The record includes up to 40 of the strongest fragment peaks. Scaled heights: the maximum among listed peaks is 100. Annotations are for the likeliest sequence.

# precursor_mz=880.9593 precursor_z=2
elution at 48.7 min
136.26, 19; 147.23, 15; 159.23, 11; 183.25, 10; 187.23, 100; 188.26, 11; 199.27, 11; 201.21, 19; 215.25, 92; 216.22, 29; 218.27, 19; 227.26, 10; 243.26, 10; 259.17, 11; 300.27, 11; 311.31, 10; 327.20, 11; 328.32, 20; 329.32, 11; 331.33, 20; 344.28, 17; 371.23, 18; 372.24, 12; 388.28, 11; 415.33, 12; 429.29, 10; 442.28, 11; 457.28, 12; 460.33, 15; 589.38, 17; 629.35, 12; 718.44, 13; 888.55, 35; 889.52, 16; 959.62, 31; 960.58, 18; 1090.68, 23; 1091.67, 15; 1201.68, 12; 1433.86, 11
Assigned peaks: y1 +K (147.23); y2 +A (218.27); y3 +L (331.33); y4 +E (460.33); y5 +E (589.38); y6 +E (718.44); y8 +GL (888.55); y9 +A (959.62); y10 +M (1090.68); y13 +SQQ (1433.86); b2 +TL (215.25); b3 +L (328.32); b4 +S (415.33); y2-NH3 (201.21); y4-H2O (442.28); y11-NH3 (1201.68); b3-NH3 (311.31); a2 (187.23); a3 (300.27); y8 isotope (889.52); y9 isotope (960.58); y10 isotope (1091.67)
Suggested sequence: TLLSQQMAGLEEELAK, probability 99%
Modified residues: none
Molecular formula: C75H129N19O27S
Calculated monoisotopic mass: 1759.9026 Da
Precursor mass error: +0.8 ppm
Matched intensity: 69%
Bond coverage: 12 of 15
Protein: Nucleoprotein TPR (LOC412508, A0A7M7GU02)
Taxon: Apis mellifera
Neutral mass: 1759.904 Da

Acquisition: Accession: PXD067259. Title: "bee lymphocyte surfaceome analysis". Source organism: Apis mellifera. Sample details: material: hemocytes; extract: cell-surface tryptic shaving peptides. Enzymatic digestion was performed using trypsin. Note that the data were acquired on Orbitrap Exploris 240 with HCD fragmentation. Fragment tolerance: 0.5 m/z.